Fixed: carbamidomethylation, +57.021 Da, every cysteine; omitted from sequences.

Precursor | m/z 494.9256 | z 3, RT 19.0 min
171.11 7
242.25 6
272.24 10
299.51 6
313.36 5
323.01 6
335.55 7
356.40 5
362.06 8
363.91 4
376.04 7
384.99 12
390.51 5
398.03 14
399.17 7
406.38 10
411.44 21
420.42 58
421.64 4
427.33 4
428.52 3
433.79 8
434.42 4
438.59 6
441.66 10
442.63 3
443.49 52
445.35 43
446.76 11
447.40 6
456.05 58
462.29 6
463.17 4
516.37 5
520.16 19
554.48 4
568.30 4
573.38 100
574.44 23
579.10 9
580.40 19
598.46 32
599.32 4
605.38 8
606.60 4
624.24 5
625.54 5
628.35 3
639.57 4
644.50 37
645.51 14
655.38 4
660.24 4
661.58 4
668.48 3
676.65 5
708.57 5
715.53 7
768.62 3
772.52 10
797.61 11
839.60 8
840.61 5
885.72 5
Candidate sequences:
#1 LGRP[Oxidation]GTP[Oxidation]GAAGAP[Oxidation]GQK [medium]
Fragment annotation: 384.99 b8++, 411.44 b9-H2O++, 420.42 b9++, 427.33 y4-H2O, 443.49 y10++, 445.35 y4, 446.76 b10-H2O++, 456.05 b10++, 516.37 y5, 520.16 b12++, 573.38 y6, 574.44 y6 M+1, 579.10 y13++, 580.40 b6-H2O, 598.46 b6, 599.32 b6 M+1, 644.50 y7, 645.51 y7 M+1, 715.53 y8, 768.62 b8, 772.52 y9, 839.60 b9, 840.61 b9 M+1

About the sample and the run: Sample organism: Drosophila melanogaster. Recorded for this sample: strain: S2; material: cells, immunoprecipitated gel band. The digestion used trypsin. The instrument in this experiment was LTQ Orbitrap Elite; ions were fragmented by CID. The fragment scans are low resolution (about ±0.5 m/z).